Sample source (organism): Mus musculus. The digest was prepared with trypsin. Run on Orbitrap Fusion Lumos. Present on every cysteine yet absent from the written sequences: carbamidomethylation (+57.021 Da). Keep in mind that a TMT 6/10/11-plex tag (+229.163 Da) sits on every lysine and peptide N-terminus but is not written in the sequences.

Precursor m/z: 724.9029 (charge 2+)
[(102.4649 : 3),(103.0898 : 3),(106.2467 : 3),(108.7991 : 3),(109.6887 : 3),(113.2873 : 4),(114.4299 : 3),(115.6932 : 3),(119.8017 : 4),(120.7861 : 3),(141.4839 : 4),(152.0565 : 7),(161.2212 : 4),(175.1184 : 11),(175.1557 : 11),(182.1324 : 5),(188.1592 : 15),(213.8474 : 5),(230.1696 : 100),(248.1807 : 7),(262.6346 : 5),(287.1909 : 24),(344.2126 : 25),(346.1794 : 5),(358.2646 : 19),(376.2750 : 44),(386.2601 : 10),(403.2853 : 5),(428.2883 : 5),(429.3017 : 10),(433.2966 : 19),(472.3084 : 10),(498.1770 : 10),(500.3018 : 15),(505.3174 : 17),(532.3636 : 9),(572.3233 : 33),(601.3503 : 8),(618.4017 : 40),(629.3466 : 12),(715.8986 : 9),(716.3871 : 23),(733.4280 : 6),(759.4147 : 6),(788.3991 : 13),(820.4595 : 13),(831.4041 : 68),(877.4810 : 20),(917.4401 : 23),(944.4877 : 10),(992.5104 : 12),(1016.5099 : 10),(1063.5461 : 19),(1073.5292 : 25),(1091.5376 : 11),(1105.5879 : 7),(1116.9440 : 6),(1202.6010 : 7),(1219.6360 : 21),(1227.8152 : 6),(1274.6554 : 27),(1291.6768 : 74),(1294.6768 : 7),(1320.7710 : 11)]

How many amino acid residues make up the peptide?
9 residues in total.

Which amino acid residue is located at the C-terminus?
Lysine, written K.

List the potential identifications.
GVNESDIEK (prob. 0.99)

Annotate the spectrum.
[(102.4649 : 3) [unassigned],(103.0898 : 3) [unassigned],(106.2467 : 3) [unassigned],(108.7991 : 3) [unassigned],(109.6887 : 3) [unassigned],(113.2873 : 4) [unassigned],(114.4299 : 3) [unassigned],(115.6932 : 3) [unassigned],(119.8017 : 4) [unassigned],(120.7861 : 3) [unassigned],(141.4839 : 4) [unassigned],(152.0565 : 7) [unassigned],(161.2212 : 4) [unassigned],(175.1184 : 11) [unassigned],(175.1557 : 11) [unassigned],(182.1324 : 5) [unassigned],(188.1592 : 15) [unassigned],(213.8474 : 5) [unassigned],(230.1696 : 100) [intact tag],(248.1807 : 7) [unassigned],(262.6346 : 5) [unassigned],(287.1909 : 24) [b1+],(344.2126 : 25) [unassigned],(346.1794 : 5) [unassigned],(358.2646 : 19) [a2+],(376.2750 : 44) [y1+],(386.2601 : 10) [b2+],(403.2853 : 5) [unassigned],(428.2883 : 5) [unassigned],(429.3017 : 10) [unassigned],(433.2966 : 19) [unassigned],(472.3084 : 10) [a3+],(498.1770 : 10) [unassigned],(500.3018 : 15) [b3+],(505.3174 : 17) [y2+],(532.3636 : 9) [unassigned],(572.3233 : 33) [unassigned],(601.3503 : 8) [a4+],(618.4017 : 40) [y3+],(629.3466 : 12) [b4+],(715.8986 : 9) [precursor-H2O++],(716.3871 : 23) [unassigned],(733.4280 : 6) [y4+],(759.4147 : 6) [unassigned],(788.3991 : 13) [unassigned],(820.4595 : 13) [y5+],(831.4041 : 68) [b6+],(877.4810 : 20) [unassigned],(917.4401 : 23) [unassigned],(944.4877 : 10) [b7+],(992.5104 : 12) [unassigned],(1016.5099 : 10) [unassigned],(1063.5461 : 19) [y7+],(1073.5292 : 25) [b8+],(1091.5376 : 11) [unassigned],(1105.5879 : 7) [unassigned],(1116.9440 : 6) [unassigned],(1202.6010 : 7) [unassigned],(1219.6360 : 21) [unassigned],(1227.8152 : 6) [unassigned],(1274.6554 : 27) [unassigned],(1291.6768 : 74) [unassigned],(1294.6768 : 7) [unassigned],(1320.7710 : 11) [unassigned]]

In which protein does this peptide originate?
Tubulointerstitial nephritis antigen-like (Tinag, Q9WUR0), residues 452 to 460.

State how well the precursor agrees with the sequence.
m/z calculated: 724.9035. Resulting error: -0.8 ppm.

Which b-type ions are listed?
b1, b2, b3, b4, b6, b7 and b8.

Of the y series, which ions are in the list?
y1, y2, y3, y4, y5 and y7.